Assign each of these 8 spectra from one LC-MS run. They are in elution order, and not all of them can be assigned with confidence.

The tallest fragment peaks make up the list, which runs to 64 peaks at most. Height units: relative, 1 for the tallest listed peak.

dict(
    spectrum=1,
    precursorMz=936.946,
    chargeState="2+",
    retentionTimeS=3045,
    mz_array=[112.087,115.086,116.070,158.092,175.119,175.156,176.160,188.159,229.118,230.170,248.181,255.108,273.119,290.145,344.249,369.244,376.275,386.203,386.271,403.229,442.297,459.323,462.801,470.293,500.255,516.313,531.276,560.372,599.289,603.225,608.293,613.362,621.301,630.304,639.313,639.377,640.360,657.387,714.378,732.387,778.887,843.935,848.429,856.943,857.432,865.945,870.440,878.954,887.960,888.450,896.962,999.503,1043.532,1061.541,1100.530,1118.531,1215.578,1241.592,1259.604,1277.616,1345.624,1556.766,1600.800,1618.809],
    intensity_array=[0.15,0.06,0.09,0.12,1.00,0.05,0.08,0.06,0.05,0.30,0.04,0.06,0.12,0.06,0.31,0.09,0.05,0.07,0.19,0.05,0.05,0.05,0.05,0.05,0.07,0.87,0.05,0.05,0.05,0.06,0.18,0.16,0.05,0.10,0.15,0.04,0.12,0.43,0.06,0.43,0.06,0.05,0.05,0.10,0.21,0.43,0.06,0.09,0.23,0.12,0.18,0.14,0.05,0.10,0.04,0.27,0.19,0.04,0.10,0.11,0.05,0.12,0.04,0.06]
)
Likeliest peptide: [TMT6plex]-RTTS[Phospho]PSSDTDLLDR - 90%; or [TMT6plex]-RTT[Phospho]SPSSDTDLLDR - 5%
Localization is not certain.
Mods: a TMT 6/10/11-plex tag on the N-terminus and phosphorylation on S4
Explained intensity: 55%
Residues whose order the peaks leave open: T2-S4, P5-D8, T9-D10
Ions assigned (top candidate): 112.087 (imm R-NH3); 158.092 (y1-NH3); 175.119 (y1); 229.118 (internal-DL); 230.170 (intact tag); 273.119 (y2-NH3); 290.145 (y2); 386.203 (y3-NH3); 386.271 (b1); 403.229 (y3); 459.323 (a2); 470.293 (b2-NH3); 516.313 (y4); 560.372 (a3); 603.225 (internal-PSSDTD); 630.304 (b10-H3PO4++); 657.387 (b4-H3PO4); 714.378 (y6-H2O); 732.387 (y6); 887.960 (precursor-H3PO4++); 1043.532 (b8-H3PO4); 1100.530 (y10-H2O); 1118.531 (y10); 1259.604 (b10-H3PO4); 1600.800 (b13-H3PO4)

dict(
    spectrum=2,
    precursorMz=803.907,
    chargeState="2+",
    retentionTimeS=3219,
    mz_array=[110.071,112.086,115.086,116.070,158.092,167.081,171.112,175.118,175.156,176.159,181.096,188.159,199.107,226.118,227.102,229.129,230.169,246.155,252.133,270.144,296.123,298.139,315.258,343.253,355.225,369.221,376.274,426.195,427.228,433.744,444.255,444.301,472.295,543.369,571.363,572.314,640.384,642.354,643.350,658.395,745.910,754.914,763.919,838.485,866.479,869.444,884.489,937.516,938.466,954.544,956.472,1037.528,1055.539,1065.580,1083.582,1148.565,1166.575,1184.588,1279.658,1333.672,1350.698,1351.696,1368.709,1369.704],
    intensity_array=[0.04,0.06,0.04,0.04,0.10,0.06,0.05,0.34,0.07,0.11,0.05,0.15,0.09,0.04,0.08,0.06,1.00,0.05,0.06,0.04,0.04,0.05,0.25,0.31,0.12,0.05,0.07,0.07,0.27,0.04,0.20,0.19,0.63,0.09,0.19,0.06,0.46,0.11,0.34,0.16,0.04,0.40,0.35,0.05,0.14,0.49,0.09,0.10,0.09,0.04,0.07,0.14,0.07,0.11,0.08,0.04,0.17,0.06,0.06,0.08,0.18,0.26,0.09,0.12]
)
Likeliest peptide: [TMT6plex]-LEVS[Phospho]PEAQPTAR - 99%
Mods: a TMT 6/10/11-plex tag on the N-terminus and phosphorylation on S4
Explained intensity: 70%
Residues whose order the peaks leave open: P5-E6, P9-T10
Ions assigned: 112.086 (imm R-NH3); 158.092 (y1-NH3); 171.112 (internal-PT-CO); 175.118 (y1); 181.096 (internal-PT-H2O); 199.107 (internal-PT); 226.118 (internal-QP); 227.102 (internal-PE); 229.129 (y2-NH3); 230.169 (intact tag); 246.155 (y2); 252.133 (internal-PTA-H2O); 270.144 (internal-PTA); 298.139 (internal-PEA); 315.258 (a1); 343.253 (b1); 426.195 (internal-PEAQ); 427.228 (y4-NH3); 444.255 (y4); 444.301 (a2); 472.295 (b2); 543.369 (a3); 571.363 (b3); 572.314 (y5); 640.384 (b4-H3PO4); 643.350 (y6); 754.914 (precursor-H3PO4++); 866.479 (b6-H3PO4); 869.444 (y8); 937.516 (b7-H3PO4); 938.466 (y9-H3PO4); 1037.528 (y10-H3PO4); 1065.580 (b8-H3PO4); 1166.575 (y11-H3PO4)

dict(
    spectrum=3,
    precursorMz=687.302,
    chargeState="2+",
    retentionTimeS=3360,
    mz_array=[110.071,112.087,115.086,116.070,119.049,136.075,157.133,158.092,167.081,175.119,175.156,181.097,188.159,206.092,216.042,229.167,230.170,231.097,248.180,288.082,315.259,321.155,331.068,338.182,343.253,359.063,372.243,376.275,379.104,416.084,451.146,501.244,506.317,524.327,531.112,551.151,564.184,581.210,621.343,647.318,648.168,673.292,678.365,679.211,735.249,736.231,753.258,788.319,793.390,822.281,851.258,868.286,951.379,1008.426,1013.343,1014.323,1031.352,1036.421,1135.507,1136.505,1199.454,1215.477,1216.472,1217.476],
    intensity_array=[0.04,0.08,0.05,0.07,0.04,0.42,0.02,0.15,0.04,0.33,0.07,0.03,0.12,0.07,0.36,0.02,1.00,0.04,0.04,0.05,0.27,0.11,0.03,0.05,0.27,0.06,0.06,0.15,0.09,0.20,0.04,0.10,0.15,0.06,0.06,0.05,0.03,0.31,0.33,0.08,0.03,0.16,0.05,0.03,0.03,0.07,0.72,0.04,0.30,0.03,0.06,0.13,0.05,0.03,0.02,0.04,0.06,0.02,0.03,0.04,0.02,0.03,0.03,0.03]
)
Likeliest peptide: [TMT6plex]-IYET[Phospho]T[Phospho]TTR - 15%; or [TMT6plex]-IYET[Phospho]TTT[Phospho]R - 15%; or [TMT6plex]-IYETT[Phospho]TT[Phospho]R - 15%; or [TMT6plex]-IYET[Phospho]TT[Phospho]TR - 15%
Localization is not certain.
Ions assigned (top candidate): 112.087 (imm R-NH3); 136.075 (imm Y); 158.092 (y1-NH3); 175.119 (y1); 230.170 (intact tag); 315.259 (a1); 343.253 (b1); 506.317 (b2); 851.258 (y6-NH3); 868.286 (y6); 1013.343 (y7-H2O); 1014.323 (y7-NH3); 1031.352 (y7)

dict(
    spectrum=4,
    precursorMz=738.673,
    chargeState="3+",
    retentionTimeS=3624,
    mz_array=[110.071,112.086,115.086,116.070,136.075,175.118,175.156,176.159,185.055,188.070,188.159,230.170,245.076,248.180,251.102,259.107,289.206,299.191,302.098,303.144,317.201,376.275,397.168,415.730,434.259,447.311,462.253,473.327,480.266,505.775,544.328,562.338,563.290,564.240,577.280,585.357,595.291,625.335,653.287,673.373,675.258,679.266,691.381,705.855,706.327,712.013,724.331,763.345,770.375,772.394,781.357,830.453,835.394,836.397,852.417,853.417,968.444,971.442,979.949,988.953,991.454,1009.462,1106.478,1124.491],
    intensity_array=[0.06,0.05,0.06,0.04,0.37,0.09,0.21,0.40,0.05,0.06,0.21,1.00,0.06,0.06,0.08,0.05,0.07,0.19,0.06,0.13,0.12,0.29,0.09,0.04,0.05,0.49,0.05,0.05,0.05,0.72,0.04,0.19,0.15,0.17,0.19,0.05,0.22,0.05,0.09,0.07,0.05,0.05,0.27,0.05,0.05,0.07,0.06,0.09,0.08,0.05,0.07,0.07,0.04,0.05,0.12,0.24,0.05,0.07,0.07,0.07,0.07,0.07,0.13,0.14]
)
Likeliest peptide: [TMT6plex]-S[Phospho]YDEGLDDYREDAK[TMT6plex] - 99%
Mods: a TMT 6/10/11-plex tag on the N-terminus, phosphorylation on S1 and a TMT 6/10/11-plex tag on K14
Explained intensity: 57%
Residues whose order the peaks leave open: Y2-D3, G5-D7, Y9-R10
Ions assigned: 112.086 (imm R-NH3); 136.075 (imm Y); 230.170 (intact tag); 245.076 (internal-DE); 302.098 (internal-DEG); 376.275 (y1); 397.168 (b1); 415.730 (y5-NH3++); 447.311 (y2); 462.253 (b2-H3PO4); 505.775 (y6++); 544.328 (y3-H2O); 562.338 (y3); 563.290 (y7++); 564.240 (internal-DYRE); 577.280 (b3-H3PO4); 673.373 (y4-H2O); 675.258 (b3); 691.381 (y4); 705.855 (y10++); 706.327 (b4-H3PO4); 763.345 (b5-H3PO4); 770.375 (y11++); 830.453 (y5-NH3); 991.454 (b7-H3PO4); 1106.478 (b8-H3PO4)

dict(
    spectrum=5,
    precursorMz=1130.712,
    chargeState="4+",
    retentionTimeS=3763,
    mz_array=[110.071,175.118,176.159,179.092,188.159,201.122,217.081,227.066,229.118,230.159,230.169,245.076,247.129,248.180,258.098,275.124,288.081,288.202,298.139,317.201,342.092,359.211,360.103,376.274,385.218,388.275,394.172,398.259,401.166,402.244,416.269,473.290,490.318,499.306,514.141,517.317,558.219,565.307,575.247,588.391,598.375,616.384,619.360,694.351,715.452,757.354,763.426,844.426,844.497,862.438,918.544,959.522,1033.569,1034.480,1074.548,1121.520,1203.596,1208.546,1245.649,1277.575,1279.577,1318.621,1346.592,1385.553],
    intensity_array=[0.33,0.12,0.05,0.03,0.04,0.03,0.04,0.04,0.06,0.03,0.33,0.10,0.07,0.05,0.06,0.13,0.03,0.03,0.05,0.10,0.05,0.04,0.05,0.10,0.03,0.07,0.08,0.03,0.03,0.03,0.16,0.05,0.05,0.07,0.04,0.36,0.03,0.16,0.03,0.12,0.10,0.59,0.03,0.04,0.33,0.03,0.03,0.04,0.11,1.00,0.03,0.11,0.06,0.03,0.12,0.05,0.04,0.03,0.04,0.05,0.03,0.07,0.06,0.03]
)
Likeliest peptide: [TMT6plex]-SVTVVEDDEDEDGDDLLHHHHGS[Phospho]HC[Carbamidomethyl]S[Phospho]SSGDPAEYNLR - 85%; or [TMT6plex]-SVTVVEDDEDEDGDDLLHHHHGS[Phospho]HC[Carbamidomethyl]SS[Phospho]SGDPAEYNLR - 15%
Localization is not certain.
Mods: a TMT 6/10/11-plex tag on the N-terminus, phosphorylation on S23, carbamidomethylation on C25 and phosphorylation on S26
Explained intensity: 85%
Residues whose order the peaks leave open: E11-S23, H24-S26, G29-D30, P31-A32
Ions assigned (top candidate): 110.071 (imm H); 175.118 (y1); 201.122 (internal-VT); 217.081 (internal-ED-CO); 227.066 (internal-ED-H2O); 229.118 (internal-VE); 230.169 (intact tag); 245.076 (internal-ED); 247.129 (internal-HH-CO); 275.124 (internal-HH); 288.081 (internal-DGD); 288.202 (y2); 298.139 (internal-PAE); 317.201 (b1); 342.092 (internal-EDD-H2O); 360.103 (internal-EDD); 385.218 (y3-NH3); 388.275 (a2); 398.259 (b2-H2O); 401.166 (internal-GDDL); 402.244 (y3); 416.269 (b2); 499.306 (b3-H2O); 517.317 (b3); 558.219 (y14+++); 565.307 (y4); 575.247 (internal-PAEYN); 588.391 (a4); 598.375 (b4-H2O); 616.384 (b4); 694.351 (y5); 715.452 (b5); 844.426 (y7-H2O); 844.497 (b6); 862.438 (y7); 959.522 (b7); 1034.480 (y9); 1074.548 (b8); 1121.520 (y10); 1203.596 (b9); 1208.546 (y11); 1277.575 (y12-H3PO4); 1318.621 (b10)

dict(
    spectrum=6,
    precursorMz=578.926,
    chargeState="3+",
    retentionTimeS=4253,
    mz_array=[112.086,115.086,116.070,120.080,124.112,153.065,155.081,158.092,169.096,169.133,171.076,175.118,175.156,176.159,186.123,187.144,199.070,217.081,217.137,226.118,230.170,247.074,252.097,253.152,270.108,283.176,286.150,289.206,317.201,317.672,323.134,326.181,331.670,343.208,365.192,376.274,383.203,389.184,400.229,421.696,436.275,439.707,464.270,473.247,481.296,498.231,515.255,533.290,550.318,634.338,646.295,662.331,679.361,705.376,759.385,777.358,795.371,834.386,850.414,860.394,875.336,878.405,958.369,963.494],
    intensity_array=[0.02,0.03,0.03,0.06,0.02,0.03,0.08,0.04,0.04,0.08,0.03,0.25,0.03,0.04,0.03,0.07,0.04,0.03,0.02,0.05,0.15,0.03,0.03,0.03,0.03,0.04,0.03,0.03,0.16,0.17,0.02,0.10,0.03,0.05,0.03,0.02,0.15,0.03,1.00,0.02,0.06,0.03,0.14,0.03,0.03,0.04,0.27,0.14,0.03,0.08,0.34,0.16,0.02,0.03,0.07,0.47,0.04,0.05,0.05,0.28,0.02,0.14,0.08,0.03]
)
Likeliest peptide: [TMT6plex]-SFS[Phospho]EDTLMDGPAR - 99%
Mods: a TMT 6/10/11-plex tag on the N-terminus and phosphorylation on S3
Explained intensity: 73%
Residues whose order the peaks leave open: S3-D5, P11-A12
Ions assigned: 112.086 (imm R-NH3); 120.080 (imm F); 155.081 (internal-GP); 158.092 (y1-NH3); 169.096 (internal-PA); 175.118 (y1); 199.070 (internal-DT-H2O); 217.081 (internal-DT); 226.118 (internal-GPA); 230.170 (intact tag); 247.074 (internal-MD); 270.108 (internal-DGP); 289.206 (a1); 317.201 (b1); 326.181 (y3-NH3); 343.208 (y3); 383.203 (y4-NH3); 400.229 (y4); 436.275 (a2); 464.270 (b2); 498.231 (y5-NH3); 515.255 (y5); 533.290 (b3-H3PO4); 646.295 (y6); 662.331 (b4-H3PO4); 759.385 (y7); 777.358 (b5-H3PO4); 875.336 (b5); 878.405 (b6-H3PO4); 958.369 (b6-H2O)

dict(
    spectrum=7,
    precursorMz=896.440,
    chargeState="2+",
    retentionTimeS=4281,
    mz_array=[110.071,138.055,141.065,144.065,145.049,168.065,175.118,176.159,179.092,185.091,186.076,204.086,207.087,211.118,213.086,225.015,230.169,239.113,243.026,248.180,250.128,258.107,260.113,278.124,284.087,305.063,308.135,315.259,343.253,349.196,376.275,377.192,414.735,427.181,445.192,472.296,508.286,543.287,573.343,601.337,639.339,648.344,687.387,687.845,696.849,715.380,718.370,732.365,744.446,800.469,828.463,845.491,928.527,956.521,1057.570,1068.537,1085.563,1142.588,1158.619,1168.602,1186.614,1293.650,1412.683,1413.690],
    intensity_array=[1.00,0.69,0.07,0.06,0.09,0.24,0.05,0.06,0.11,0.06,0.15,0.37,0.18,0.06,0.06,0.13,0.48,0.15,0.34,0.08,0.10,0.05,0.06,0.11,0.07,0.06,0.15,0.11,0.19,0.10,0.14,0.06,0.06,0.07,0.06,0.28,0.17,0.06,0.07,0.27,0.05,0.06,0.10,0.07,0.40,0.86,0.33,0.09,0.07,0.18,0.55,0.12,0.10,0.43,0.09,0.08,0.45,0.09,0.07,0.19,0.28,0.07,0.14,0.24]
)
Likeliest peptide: [TMT6plex]-LEENLQETHS[Phospho]AVL - 99%
Mods: a TMT 6/10/11-plex tag on the N-terminus and phosphorylation on S10
Explained intensity: 57%
Residues whose order the peaks leave open: H9-L13
Ions assigned: 110.071 (imm H); 211.118 (internal-TH-CO); 230.169 (intact tag); 239.113 (internal-TH); 258.107 (internal-QE); 305.063 (internal-HS[Phospho]); 315.259 (a1); 343.253 (b1); 472.296 (b2); 508.286 (y5-H3PO4); 573.343 (a3); 601.337 (b3); 687.387 (a4); 696.849 (b10-H3PO4++); 715.380 (b4); 732.365 (b11-H3PO4++); 800.469 (a5); 828.463 (b5); 928.527 (a6); 956.521 (b6); 1057.570 (a7); 1068.537 (b7-NH3); 1085.563 (b7); 1158.619 (a8); 1168.602 (b8-H2O); 1186.614 (b8)

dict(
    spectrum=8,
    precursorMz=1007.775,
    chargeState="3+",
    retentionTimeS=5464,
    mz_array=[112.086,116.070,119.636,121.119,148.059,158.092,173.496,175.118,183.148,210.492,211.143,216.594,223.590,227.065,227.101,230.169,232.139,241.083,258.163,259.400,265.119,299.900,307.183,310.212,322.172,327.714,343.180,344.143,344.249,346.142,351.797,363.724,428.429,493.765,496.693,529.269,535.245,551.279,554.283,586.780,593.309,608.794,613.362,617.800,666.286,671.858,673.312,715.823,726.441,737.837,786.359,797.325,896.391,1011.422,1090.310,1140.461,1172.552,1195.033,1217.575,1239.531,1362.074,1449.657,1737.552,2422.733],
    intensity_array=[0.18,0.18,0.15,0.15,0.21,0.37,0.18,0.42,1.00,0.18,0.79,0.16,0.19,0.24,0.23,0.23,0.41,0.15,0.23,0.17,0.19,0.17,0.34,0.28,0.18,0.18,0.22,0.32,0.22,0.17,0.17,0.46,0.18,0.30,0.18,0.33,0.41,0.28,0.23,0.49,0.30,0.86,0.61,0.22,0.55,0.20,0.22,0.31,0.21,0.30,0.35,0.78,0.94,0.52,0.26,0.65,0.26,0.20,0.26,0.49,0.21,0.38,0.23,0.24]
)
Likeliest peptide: [TMT6plex]-RGTS[Phospho]LMEDDEEPIVEDVMMSSEGR - 80%; or [TMT6plex]-RGT[Phospho]SLMEDDEEPIVEDVMMSSEGR - 20%
Localization is not certain.
Ions assigned (top candidate): 112.086 (imm R-NH3); 158.092 (y1-NH3); 175.118 (y1); 183.148 (internal-PI-CO); 211.143 (internal-PI); 227.101 (internal-EP); 230.169 (intact tag); 232.139 (y2); 307.183 (b4-H3PO4++); 310.212 (internal-PIV); 344.143 (internal-VED); 346.142 (internal-DVM); 363.724 (b5-H3PO4++); 493.765 (b7-H3PO4++); 535.245 (y5); 551.279 (b8-H3PO4++); 554.283 (internal-PIVED); 608.794 (b9-H3PO4++); 613.362 (b4-H3PO4); 666.286 (y6); 673.312 (b10-H3PO4++); 726.441 (b5-H3PO4); 737.837 (b11-H3PO4++); 786.359 (b12-H3PO4++); 797.325 (y7); 896.391 (y8); 1011.422 (y9); 1140.461 (y10); 1239.531 (y11); 1449.657 (y13)

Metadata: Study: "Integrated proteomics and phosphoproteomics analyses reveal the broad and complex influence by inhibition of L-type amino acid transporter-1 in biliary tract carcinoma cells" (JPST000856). The sample was obtained from Homo sapiens. Sample details: strain: KKU-213; material: biliary tract cancer cells; extract: IMAC phosphopeptide enrichment. The enzyme used for digestion was trypsin. Acquisition was done on Q Exactive.